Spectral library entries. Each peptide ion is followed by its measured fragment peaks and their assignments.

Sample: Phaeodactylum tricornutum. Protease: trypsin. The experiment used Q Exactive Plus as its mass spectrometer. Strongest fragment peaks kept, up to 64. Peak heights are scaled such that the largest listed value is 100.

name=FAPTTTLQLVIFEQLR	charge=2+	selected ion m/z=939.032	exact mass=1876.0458
129.102; 19
130.086; 4
136.076; 17
143.118; 9
158.093; 4 "y1-NH3"
159.091; 10
171.113; 23 "internal PT-CO"
175.119; 29 "y1"
181.097; 20 "internal PT-H2O"
183.149; 9
185.091; 10
187.144; 4
191.117; 17 "a2"
197.128; 4
199.108; 31 "internal PT"
201.123; 4
211.144; 8
212.103; 4
213.088; 6
219.112; 10 "b2"
226.119; 4
228.133; 5
242.149; 8 "internal LQ"
254.149; 4
256.129; 7
264.134; 24
282.145; 44 "internal PTT-H2O"
288.203; 10 "y2"
298.177; 9
300.156; 10 "internal PTT"
325.185; 9 "internal TLQ-H2O"
332.161; 4
339.199; 4
343.197; 4 "internal TLQ"
357.178; 8
365.181; 14
383.191; 25
401.205; 18 "internal PTTT"
416.261; 22 "y3"
478.266; 4
486.290; 9
496.278; 15
514.285; 11 "internal PTTTL"
531.311; 8
545.304; 18 "y4"
606.329; 6
624.333; 4
642.347; 18 "internal PTTTLQ"
692.372; 53 "y5"
755.428; 8
805.456; 75 "y6"
854.490; 4
904.526; 86 "y7"
976.547; 7
1017.610; 80 "y8"
1128.640; 12 "y9-NH3"
1145.669; 100 "y9"
1148.587; 13
1172.666; 10
1258.752; 59 "y10"
1359.803; 47 "y11"
1460.852; 35 "y12"
1561.881; 13 "y13"
1658.958; 18 "y14"
Match probability: 0.99

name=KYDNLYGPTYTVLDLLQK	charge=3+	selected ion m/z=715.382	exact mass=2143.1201
155.081; 8 "internal GP"
171.112; 13 "internal PT-CO"
173.128; 26 "internal TV-CO"
181.096; 11 "internal PT-H2O"
185.164; 7
199.107; 11 "internal PT"
201.122; 21 "internal TV"
228.133; 9 "internal NL"
229.117; 18 "internal LD"
230.078; 12 "internal DN"
237.122; 10 "internal TY-CO"
238.117; 22 "internal GPT-H2O"
239.149; 7
240.133; 10
242.149; 15 "internal LQ"
247.106; 12 "internal TY-H2O"
256.128; 11 "internal GPT"
257.159; 26 "y2-H2O"
258.143; 37 "y2-NH3"
265.117; 8 "internal TY"
275.170; 32 "y2"
328.185; 13 "internal VLD"
342.201; 38 "internal LDL"
343.160; 10 "internal DNL"
346.175; 6
373.186; 6
388.254; 30 "y3"
391.196; 6 "internal NLY"
393.139; 7 "internal YDN"
401.180; 8
407.190; 8 "b3"
429.233; 8 "internal TVLD"
441.268; 8 "internal VLDL"
445.206; 8
455.284; 9 "internal LDLL"
476.210; 6
501.338; 36 "y4"
504.201; 10
506.222; 11 "internal YDNL"
521.234; 8 "b4"
524.306; 10
542.318; 7
585.281; 7
589.294; 7
606.324; 10 "a5"
616.367; 50 "y5"
617.291; 15 "b5-NH3"
634.318; 29 "b5"
729.448; 100 "y6"
752.360; 7
769.384; 9 "a6"
780.352; 15 "b6-NH3"
797.378; 35 "b6"
826.403; 7 "a7"
828.516; 40 "y7"
837.377; 13 "b7-NH3"
854.400; 45 "b7"
929.563; 39 "y8"
1034.490; 26 "b9-H2O"
1052.501; 28 "b9"
1092.626; 11 "y9"
1193.670; 7 "y10"
1215.567; 8 "b10"
1298.597; 16 "b11-H2O"
Match probability: 0.99

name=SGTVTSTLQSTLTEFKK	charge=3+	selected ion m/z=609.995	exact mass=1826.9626
129.102; 44 "y1-H2O"
130.086; 9 "y1-NH3"
145.060; 17 "b2"
147.112; 15 "y1"
155.117; 14
161.091; 10
171.076; 12
173.128; 42
175.118; 13
183.112; 8
187.143; 21
189.086; 14
197.128; 10
200.102; 25
201.123; 21
207.112; 52
214.154; 11
215.138; 11
228.097; 46 "b3-H2O"
235.107; 23
242.149; 18
246.107; 40 "b3"
252.636; 8
254.113; 9
264.133; 9
272.123; 26 "internal TST-H2O"
272.169; 8
275.206; 16 "y2"
276.168; 24
284.159; 12
290.133; 8 "internal TST"
299.170; 31
327.165; 20 "b4-H2O"
363.165; 44
385.207; 15
422.275; 22 "y3"
428.213; 9 "b5-H2O"
446.272; 14
476.248; 13
484.283; 19
504.267; 9
514.249; 8
532.291; 10 "y9-H2O++"
532.785; 11 "y9-NH3++"
551.317; 13 "y4"
598.284; 10
616.289; 14 "b7-H2O"
631.350; 93
652.364; 39 "y5"
691.878; 9 "y12++"
729.374; 9 "b8-H2O"
742.402; 16 "y13++"
744.433; 100
765.448; 26 "y6"
857.518; 57
866.494; 26 "y7"
928.509; 8
953.527; 75 "y8"
968.549; 9
985.577; 23
1063.575; 9 "y9-H2O"
1064.560; 25 "y9-NH3"
1081.584; 36 "y9"
1194.667; 17 "y10"
Match probability: 0.99

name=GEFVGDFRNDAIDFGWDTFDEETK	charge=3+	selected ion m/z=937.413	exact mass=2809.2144
212.102; 42
213.086; 18
214.118; 25
215.139; 24
219.148; 41
230.113; 38
235.107; 35 "internal DF-CO"
243.131; 31
248.160; 44 "y2"
263.102; 20 "internal DF"
325.185; 34
334.138; 82 "b3"
343.197; 23
359.195; 21 "y3-H2O"
377.189; 19
439.255; 32
500.281; 100
506.246; 48 "y4"
533.245; 19 "internal DFRN"
567.312; 20
568.300; 23
601.330; 27
621.271; 54 "y5"
705.292; 25
715.370; 35
768.336; 33 "y6"
769.350; 17
776.328; 22
779.364; 18
814.437; 18
815.444; 21
832.389; 57
869.384; 75 "y7"
878.433; 23
889.415; 17
932.471; 17
961.514; 34
984.409; 95 "y8"
1004.442; 81 "b9-H2O"
1022.466; 20 "b9"
1076.535; 59
1103.503; 41 "y18++"
1137.485; 38 "b10"
1170.488; 39 "y9"
1175.598; 46
1176.604; 51
1190.022; 28
1190.508; 21 "b11-H2O"
1208.523; 55 "b11"
1227.520; 77 "y10"
1250.575; 24
1288.682; 30
1289.685; 34
1321.625; 18 "b12"
1322.611; 20
1374.583; 35 "y11"
1417.717; 25
1418.732; 31
1419.712; 18
1427.654; 56
1436.644; 59 "b13"
1489.601; 23 "y12"
1531.805; 22
1640.725; 23 "b15"
Match probability: 0.99